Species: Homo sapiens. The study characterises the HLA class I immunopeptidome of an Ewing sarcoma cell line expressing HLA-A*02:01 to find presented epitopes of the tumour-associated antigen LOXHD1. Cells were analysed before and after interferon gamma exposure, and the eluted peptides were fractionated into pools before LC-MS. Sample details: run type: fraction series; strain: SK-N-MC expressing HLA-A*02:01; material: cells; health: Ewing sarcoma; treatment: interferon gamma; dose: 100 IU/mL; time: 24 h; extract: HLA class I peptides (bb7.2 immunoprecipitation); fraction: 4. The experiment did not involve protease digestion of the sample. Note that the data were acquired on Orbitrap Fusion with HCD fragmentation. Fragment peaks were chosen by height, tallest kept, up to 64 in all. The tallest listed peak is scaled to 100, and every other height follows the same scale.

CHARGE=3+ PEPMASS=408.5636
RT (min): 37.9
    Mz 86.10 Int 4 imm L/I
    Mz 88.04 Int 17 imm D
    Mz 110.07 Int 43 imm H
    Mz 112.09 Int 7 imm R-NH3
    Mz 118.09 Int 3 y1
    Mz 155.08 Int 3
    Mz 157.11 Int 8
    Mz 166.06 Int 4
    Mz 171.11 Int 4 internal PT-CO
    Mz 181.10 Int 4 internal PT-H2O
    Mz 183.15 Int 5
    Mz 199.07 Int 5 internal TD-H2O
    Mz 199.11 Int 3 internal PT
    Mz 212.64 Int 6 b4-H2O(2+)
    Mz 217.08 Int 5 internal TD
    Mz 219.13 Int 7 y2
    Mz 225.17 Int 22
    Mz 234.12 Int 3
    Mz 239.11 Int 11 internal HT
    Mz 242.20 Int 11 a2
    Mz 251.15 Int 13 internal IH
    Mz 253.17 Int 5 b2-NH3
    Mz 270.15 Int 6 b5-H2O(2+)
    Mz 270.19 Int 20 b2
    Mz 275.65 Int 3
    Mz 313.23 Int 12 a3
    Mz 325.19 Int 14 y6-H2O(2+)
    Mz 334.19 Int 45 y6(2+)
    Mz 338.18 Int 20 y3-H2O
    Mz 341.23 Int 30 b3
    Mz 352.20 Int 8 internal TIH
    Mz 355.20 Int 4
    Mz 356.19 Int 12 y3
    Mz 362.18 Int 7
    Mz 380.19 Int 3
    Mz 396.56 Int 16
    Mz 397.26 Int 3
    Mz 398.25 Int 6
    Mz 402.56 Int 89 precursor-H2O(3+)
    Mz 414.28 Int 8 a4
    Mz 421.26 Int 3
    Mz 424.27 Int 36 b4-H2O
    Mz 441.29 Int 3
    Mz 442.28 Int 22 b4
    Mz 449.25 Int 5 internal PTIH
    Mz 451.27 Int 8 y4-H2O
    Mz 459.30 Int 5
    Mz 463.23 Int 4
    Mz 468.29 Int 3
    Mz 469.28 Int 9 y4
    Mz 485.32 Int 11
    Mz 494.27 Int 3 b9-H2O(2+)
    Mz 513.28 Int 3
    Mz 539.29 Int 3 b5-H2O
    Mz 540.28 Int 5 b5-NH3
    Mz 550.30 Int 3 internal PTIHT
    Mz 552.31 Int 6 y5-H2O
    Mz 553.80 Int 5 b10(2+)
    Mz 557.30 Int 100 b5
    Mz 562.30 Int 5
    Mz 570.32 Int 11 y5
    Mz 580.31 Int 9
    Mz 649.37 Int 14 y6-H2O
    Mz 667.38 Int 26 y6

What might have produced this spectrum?
RIATDPTIHTV
Est. probability: 0.99
Runners-up: none

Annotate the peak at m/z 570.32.
The m/z 570.32 peak is y5, meaning the last 5 residues (TIHTV), charge 1+.

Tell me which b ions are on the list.
b2, b3, b4, b5 and b10.

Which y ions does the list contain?
y1, y2, y3, y4, y5 and y6.